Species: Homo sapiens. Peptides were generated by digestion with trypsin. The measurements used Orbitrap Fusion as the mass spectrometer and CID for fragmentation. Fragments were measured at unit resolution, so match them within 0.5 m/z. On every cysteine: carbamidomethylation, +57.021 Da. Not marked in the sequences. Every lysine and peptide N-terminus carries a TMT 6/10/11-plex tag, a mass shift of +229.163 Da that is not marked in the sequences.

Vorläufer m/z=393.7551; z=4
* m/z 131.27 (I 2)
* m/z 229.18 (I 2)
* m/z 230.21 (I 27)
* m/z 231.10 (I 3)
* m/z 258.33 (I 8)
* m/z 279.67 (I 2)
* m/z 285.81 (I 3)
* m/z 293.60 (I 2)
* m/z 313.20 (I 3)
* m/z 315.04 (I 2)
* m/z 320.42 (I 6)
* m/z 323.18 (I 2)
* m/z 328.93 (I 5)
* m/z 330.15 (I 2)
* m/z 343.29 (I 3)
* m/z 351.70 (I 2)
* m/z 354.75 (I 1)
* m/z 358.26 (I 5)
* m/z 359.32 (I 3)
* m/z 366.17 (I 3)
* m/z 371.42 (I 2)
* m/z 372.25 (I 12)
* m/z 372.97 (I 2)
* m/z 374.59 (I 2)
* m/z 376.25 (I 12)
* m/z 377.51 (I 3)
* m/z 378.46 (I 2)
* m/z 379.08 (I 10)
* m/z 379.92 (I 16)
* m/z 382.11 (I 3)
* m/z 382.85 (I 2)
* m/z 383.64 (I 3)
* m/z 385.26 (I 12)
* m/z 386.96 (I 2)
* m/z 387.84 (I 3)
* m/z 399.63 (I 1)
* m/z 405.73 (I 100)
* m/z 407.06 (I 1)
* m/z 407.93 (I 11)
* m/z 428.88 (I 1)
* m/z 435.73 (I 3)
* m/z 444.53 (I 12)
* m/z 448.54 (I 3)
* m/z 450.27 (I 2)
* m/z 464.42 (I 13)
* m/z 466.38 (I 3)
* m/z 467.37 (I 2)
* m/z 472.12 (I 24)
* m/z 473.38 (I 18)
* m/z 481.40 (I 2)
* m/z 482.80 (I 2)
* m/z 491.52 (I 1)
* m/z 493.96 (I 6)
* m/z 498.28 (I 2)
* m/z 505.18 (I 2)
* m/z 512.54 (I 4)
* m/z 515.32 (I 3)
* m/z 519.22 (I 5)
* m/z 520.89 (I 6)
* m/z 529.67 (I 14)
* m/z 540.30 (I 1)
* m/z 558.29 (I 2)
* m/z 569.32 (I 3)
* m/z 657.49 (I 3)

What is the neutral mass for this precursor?
It comes to 1570.991 Da, via (m/z − 1.00728) × 4.

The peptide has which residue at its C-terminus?
Lysine (K).

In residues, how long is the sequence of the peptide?
It has 9 residues.

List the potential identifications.
ERAVELLRK [99%]

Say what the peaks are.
[(376.25, "y1"), (379.92, "y4 2+"), (444.53, "y5 2+"), (493.96, "y6 2+"), (529.67, "y7 2+"), (405.73, "y8 3+"), (343.29, "b4 2+"), (407.93, "b5 2+"), (464.42, "b6 2+")]

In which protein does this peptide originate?
Proteasome subunit beta type-2 (PSMB2, P49721), residues 154 to 162.

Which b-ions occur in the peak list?
b4, b5 and b6.

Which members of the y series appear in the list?
y1, y4, y5, y6, y7 and y8.